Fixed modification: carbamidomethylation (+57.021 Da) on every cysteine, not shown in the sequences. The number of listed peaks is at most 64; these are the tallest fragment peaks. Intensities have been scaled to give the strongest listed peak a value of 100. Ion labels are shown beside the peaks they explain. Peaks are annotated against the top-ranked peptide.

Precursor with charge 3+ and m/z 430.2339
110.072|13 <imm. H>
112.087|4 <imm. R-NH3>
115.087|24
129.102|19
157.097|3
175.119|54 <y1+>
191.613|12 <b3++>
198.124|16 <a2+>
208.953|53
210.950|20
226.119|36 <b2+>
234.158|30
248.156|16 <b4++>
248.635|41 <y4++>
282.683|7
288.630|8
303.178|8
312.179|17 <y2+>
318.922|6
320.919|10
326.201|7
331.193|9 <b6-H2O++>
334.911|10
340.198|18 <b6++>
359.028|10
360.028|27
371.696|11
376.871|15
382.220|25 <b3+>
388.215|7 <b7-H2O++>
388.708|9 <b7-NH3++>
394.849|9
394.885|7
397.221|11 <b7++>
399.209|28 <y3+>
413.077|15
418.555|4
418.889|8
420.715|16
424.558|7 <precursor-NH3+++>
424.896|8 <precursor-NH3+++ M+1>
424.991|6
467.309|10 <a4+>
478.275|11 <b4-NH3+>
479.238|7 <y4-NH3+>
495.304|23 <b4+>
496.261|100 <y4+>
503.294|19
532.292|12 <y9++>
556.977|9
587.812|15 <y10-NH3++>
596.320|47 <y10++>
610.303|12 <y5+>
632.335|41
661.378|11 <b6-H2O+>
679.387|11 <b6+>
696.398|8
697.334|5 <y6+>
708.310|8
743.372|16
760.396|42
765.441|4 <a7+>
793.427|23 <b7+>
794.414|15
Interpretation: PQRIPSNPSHR, probability 99%
Mods: none
Elemental formula: C54H89N21O16
Theoretical neutral mass: 1287.6796 Da
Precursor error: +0.2 ppm
Backbone bonds with an ion: 10 of 10
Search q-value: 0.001
Protein: EGF-containing fibulin-like extracellular matrix protein 1 (EFEMP1, Q12805)
Observed mass: 1287.680 Da
Order not fixed by the main ion series: none

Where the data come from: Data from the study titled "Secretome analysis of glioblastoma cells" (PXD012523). Sample origin: Homo sapiens. Digestion was done with trypsin. Which instrument and fragmentation? Q Exactive and HCD.